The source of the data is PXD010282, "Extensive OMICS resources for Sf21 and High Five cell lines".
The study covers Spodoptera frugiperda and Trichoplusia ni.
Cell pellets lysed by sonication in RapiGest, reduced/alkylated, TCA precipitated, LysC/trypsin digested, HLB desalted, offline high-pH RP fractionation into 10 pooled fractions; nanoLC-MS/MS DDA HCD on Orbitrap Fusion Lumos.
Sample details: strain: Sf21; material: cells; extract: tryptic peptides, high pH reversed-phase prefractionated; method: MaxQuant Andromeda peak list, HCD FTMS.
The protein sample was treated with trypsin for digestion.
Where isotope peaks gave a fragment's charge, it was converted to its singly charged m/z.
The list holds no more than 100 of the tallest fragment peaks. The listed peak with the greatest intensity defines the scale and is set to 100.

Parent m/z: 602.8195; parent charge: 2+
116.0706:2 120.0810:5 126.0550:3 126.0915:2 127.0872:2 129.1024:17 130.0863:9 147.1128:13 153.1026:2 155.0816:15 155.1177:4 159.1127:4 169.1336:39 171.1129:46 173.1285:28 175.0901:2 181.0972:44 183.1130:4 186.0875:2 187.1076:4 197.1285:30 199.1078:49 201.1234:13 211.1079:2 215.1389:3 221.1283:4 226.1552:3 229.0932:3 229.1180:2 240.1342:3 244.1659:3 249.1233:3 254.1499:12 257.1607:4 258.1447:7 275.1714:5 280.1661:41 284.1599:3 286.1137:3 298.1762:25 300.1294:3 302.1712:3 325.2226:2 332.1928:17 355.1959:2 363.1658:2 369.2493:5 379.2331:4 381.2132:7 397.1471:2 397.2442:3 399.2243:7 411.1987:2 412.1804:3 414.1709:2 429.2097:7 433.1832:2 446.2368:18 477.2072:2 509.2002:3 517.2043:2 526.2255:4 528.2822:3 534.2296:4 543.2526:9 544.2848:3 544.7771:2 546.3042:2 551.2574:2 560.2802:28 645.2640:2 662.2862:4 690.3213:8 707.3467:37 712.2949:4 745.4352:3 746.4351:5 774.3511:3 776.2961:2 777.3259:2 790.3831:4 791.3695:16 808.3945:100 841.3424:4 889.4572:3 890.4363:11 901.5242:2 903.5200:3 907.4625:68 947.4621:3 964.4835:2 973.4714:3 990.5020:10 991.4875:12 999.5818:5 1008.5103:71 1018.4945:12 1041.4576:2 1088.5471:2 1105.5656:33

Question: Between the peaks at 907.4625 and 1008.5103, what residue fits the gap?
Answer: Spacing 101.0478 -> threonine (T), residue mass 101.0477.

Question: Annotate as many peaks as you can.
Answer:
- y1, 147.11
- y2, 275.17
- y3, 332.19
- y4, 446.24
- y5, 560.28
- y6, 707.35
- y7, 808.39
- y8, 907.46
- y9, 1008.51
- y10, 1105.57
- b2, 197.13
- b3, 298.18
- b4, 397.24
- y1-H2O, 129.10
- y1-NH3, 130.09
- y2-H2O, 257.16
- y2-NH3, 258.14
- y4-NH3, 429.21
- y5-NH3, 543.25
- y6-NH3, 690.32
- y7-H2O, 790.38
- y7-NH3, 791.37
- y8-H2O, 889.46
- y8-NH3, 890.44
- y9-H2O, 990.50
- y9-NH3, 991.49
- y10-NH3, 1088.55
- y10-H2O^2, 544.28
- y10-NH3^2, 544.78
- b3-H2O, 280.17
- b4-H2O, 379.23
- a2, 169.13
- a4, 369.25
- internal PT-CO, 171.11
- internal TV-CO, 173.13
- internal PT-H2O, 181.10
- internal TV-H2O, 183.11
- internal GQ, 186.09
- internal PT, 199.11
- internal TV, 201.12
- internal TF-CO, 221.13
- internal NN, 229.09
- internal TF, 249.12
- internal TVT-H2O, 284.16
- internal NNG, 286.11
- internal NGQ, 300.13
- internal TVT, 302.17
- internal TFN, 363.17
- internal PTVT, 399.22
- internal NNGQ, 414.17
- internal FNNG, 433.18
- internal TFNN, 477.21
- immonium F, 120.08

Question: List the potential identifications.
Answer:
- VPTVTFNNGQK	99%

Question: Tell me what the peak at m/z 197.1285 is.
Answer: The peak at m/z 197.1285 belongs to b2, i.e. the first 2 residues (VP), charge 1+.

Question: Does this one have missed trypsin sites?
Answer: No missed sites.

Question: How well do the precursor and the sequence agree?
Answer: Using the theoretical m/z of 602.8197, one obtains an error of -0.3 ppm.

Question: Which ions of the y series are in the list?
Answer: y1, y2, y3, y4, y5, y6, y7, y8, y9 and y10.